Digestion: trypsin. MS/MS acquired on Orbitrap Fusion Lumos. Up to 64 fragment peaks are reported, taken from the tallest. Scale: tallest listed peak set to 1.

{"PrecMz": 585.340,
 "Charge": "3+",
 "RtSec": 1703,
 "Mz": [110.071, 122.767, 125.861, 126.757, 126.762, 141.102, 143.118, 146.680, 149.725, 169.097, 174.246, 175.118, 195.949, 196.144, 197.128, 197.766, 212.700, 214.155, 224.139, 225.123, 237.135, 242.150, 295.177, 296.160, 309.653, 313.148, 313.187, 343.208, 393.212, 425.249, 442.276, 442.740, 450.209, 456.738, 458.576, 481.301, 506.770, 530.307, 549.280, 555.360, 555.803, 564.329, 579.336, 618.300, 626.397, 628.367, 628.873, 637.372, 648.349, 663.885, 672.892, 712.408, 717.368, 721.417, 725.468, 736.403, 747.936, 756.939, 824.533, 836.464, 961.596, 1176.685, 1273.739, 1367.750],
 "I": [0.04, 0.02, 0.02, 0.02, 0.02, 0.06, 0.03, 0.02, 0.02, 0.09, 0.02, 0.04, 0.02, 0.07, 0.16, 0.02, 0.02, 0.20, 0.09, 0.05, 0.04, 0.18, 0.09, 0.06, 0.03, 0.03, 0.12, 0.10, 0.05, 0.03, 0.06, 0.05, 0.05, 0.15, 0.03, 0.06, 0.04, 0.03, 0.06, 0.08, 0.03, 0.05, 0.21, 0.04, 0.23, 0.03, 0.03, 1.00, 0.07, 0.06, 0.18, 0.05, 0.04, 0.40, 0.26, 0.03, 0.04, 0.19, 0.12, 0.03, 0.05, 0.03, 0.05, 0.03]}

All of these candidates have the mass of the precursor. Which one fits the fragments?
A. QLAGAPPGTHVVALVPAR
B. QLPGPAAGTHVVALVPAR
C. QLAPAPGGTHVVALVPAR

C, which is QLAPAPGGTHVVALVPAR. Ion matches (b and y): 13 for A, 11 for B and 17 for C.

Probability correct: 0.99
Peak assignments: 175.118 y1; 343.208 y3; 442.276 y4; 555.360 y5; 626.397 y6; 725.468 y7; 824.533 y8; 961.596 y9; 481.301 y9++; 1176.685 y12; 1273.739 y13; 637.372 y13++; 672.892 y14++; 721.417 y15++; 756.939 y16++; 242.150 b2; 313.187 b3; 425.249 y4-NH3; 628.367 y13-H2O++; 663.885 y14-H2O++; 712.408 y15-H2O++; 747.936 y16-H2O++; 224.139 b2-H2O; 225.123 b2-NH3; 295.177 b3-H2O; 296.160 b3-NH3; 393.212 b4-NH3; 456.738 b10-H2O++; 555.803 b12-H2O++; 214.155 a2; 579.336 precursor-H2O+++; 141.102 int AP-CO; 169.097 int AP; 197.128 int VP; 237.135 int HV; 313.148 int PGGT; 450.209 int PGGTH; 549.280 int PGGTHV; 110.071 immonium H; 628.873 y13-H2O++ M+1